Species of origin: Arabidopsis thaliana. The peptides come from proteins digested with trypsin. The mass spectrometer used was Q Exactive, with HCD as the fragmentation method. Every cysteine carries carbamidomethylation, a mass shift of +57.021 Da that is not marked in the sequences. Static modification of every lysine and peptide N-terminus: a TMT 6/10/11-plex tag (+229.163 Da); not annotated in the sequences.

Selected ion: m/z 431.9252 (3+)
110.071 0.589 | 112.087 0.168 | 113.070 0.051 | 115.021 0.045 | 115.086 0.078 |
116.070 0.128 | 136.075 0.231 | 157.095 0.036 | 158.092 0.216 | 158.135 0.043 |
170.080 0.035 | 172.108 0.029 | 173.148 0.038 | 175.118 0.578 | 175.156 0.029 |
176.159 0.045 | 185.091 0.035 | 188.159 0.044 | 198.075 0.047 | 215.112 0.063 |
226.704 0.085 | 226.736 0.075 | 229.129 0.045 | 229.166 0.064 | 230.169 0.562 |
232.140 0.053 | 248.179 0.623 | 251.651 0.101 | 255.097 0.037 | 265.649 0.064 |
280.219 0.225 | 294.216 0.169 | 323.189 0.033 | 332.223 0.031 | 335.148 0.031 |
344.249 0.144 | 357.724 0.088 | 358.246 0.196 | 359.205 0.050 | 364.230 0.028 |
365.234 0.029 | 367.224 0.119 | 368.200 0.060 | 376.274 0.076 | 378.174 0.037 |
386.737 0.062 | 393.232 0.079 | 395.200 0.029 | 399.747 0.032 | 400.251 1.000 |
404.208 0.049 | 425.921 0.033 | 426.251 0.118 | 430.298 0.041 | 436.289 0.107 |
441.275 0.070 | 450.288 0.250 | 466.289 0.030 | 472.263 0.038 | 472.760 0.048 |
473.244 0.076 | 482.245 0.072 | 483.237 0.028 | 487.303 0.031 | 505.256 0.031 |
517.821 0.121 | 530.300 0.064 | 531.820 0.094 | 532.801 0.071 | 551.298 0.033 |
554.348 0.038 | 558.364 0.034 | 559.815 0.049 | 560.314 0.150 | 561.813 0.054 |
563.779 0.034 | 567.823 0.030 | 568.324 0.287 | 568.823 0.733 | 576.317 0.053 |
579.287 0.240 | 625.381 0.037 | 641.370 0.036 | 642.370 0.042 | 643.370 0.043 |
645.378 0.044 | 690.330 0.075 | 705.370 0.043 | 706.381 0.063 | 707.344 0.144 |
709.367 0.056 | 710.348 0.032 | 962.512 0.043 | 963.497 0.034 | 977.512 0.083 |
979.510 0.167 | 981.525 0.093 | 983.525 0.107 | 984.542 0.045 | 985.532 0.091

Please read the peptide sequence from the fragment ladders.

Charge 3+ and m/z 431.9252 put the neutral mass of the precursor at 1292.754 Da.

The y ions, taken from the C-terminus, build up from water plus a proton (19.018):
y1 175.118: +156.100 = R
y2 232.140: +57.022 = G
y3 395.200: +163.060 = Y
y5 579.287: +184.087 = a gap that may be P + S (this step gives no order)
y6 707.344: +128.057 = Q
From the final y ion to the whole peptide (MH+): 586.42 = K(+229.16) with the terminal +229.16

That gives KQ[gap 184.087]YGR; these steps do not settle the rest.

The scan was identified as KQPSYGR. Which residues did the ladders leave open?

The gap of 184.087 is PS, calculated 184.085.
The whole peptide comes to 1292.761 Da, against 1292.754 measured.

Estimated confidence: secure
Peaks accounted for:
y1 175.118
y2 232.140
y3 395.200
y5 579.287
y6 707.344
b1^2 294.216
b2^2 358.246
b4^2 450.288
b5^2 531.820
y1-NH3 158.092
y2-NH3 215.112
y3-NH3 378.174
precursor-H2O^3 425.921
precursor-NH3^3 426.251
immonium R-NH3 112.087
immonium Y 136.075
cleaved tag 230.169